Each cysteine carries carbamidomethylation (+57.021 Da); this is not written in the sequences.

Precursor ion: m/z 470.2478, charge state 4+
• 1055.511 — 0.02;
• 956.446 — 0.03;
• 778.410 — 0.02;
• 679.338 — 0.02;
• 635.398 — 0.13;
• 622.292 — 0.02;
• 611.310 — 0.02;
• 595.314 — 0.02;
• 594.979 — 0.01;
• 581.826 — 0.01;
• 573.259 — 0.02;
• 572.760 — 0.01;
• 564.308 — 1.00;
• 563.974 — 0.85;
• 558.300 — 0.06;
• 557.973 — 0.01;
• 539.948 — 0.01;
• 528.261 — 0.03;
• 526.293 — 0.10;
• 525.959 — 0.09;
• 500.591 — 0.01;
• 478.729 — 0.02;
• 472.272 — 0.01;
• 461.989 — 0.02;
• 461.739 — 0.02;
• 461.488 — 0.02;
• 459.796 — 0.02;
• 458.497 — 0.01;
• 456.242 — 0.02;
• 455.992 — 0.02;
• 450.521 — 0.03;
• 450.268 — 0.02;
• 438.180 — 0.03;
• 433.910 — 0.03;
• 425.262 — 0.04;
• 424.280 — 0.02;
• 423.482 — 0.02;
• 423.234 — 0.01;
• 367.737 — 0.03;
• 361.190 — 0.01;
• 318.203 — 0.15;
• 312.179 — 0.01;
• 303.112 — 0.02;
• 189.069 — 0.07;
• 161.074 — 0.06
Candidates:
1. GMNYLHDEAIVPIIHR [0.99]
Modifications: none
Error: +0.2 ppm
Intensity explained: 86%
Bond coverage: 11 of 15
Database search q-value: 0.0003
Species: Mus musculus
Precursor neutral mass: 1876.962 Da
Order taken from the database: Y4-L5, D7-E8, P12-I13, H15-R16
Explained peaks:
ion	m/z
y14^3 iso1	564.31
y14^3	563.97
y5^2	318.20
y5	635.40
y13^3 iso1	526.29
y13^3	525.96
b2	189.07
a2	161.07
y3	425.26
y11^3	433.91
y6^2	367.74
y15^4	455.99
y15^4 iso1	456.24
b3	303.11
b10^2 iso1	573.26
b11^2	622.29
y8^2	459.80
y7^2	424.28
y14^4 iso1	423.48
b10^2	572.76
y10^2	581.83
y2	312.18
y14^4	423.23

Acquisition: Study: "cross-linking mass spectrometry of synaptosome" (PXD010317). Species: Mus musculus. The enzyme used for digestion was trypsin. Instrument and fragmentation method: LTQ Orbitrap Elite, CID.